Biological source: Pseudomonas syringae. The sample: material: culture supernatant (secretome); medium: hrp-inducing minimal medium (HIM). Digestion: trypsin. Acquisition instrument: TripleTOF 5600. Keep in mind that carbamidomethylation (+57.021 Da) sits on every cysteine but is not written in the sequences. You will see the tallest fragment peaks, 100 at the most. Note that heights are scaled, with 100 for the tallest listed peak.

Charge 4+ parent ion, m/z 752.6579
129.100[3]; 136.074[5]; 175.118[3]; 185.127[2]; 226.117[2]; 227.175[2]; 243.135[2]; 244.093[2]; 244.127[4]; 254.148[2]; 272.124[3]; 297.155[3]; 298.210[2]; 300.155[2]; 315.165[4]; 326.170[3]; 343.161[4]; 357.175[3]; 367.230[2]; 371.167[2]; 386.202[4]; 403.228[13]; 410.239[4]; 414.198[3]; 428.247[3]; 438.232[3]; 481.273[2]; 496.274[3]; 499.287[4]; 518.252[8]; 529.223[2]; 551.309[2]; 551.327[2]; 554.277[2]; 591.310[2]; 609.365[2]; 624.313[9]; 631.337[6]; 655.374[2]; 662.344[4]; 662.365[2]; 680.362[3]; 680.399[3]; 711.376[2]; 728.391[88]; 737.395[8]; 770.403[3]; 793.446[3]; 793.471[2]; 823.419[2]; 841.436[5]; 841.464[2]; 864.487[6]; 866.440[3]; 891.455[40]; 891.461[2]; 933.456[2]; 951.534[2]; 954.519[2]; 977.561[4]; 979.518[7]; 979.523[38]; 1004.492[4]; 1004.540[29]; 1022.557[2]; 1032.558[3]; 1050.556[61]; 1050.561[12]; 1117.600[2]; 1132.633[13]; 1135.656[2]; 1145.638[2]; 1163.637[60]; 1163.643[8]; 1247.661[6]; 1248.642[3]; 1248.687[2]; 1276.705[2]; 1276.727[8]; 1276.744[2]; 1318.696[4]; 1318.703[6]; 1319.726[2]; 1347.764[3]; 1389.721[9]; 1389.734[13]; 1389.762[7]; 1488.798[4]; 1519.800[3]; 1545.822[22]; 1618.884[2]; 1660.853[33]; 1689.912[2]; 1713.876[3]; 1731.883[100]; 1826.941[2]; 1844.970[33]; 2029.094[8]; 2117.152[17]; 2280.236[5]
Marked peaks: y1+ (175.12) | y3+ (403.23) | y4+ (518.25) | y5+ (631.34) | y6+ (728.39) | y7+ (891.46) | y8+ (1004.54) | y9+ (1132.63) | y10+ (1247.66) | y11+ (1318.70) | y12+ (1389.73) | y13+ (1488.80) | y14+ (1545.82) | y15+ (1660.85) | y16+ (1731.88) | y17+ (1844.97) | y19+ (2029.09) | b3+ (371.17) | b6+ (624.31) | b7+ (737.40) | b8+ (866.44) | b9+ (979.52) | b10+ (1050.56) | b11+ (1163.64) | b12+ (1276.73) | b13+ (1347.76) | b15+ (1519.80) | b16+ (1618.88) | b17+ (1689.91) | b21+ (2117.15) | b22+ (2280.24) | y3-NH3+ (386.20) | y16-H2O+ (1713.88) | b10-H2O+ (1032.56) | b11-H2O+ (1145.64) | a9+ (951.53) | a11+ (1135.66) | internal-LA (185.13) | internal-LL (227.18) | internal-LE (243.14) | internal-ADG (244.09) | internal-DK (244.13) | internal-PGV (254.15) | internal-DGV (272.12) | internal-LAL (298.21) | internal-LAD (300.16) | internal-ADK (315.17) | internal-PLD (326.17) | internal-ADGV (343.16) | internal-LADG (357.18) | internal-PGVL (367.23) | internal-ADKL (428.25) | internal-PSPGV (438.23) | internal-PGVLE (496.27) | internal-PLDLD (554.28) | imm(Y) (136.07)
First choice: WPSPGVLELALLADGVAADKLYPLDLDR [0.98]
Modifications: none | Formula: C139H219N33O41 | Precursor mass error: -1.4 ppm | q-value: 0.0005 | Measured neutral mass: 3006.602 Da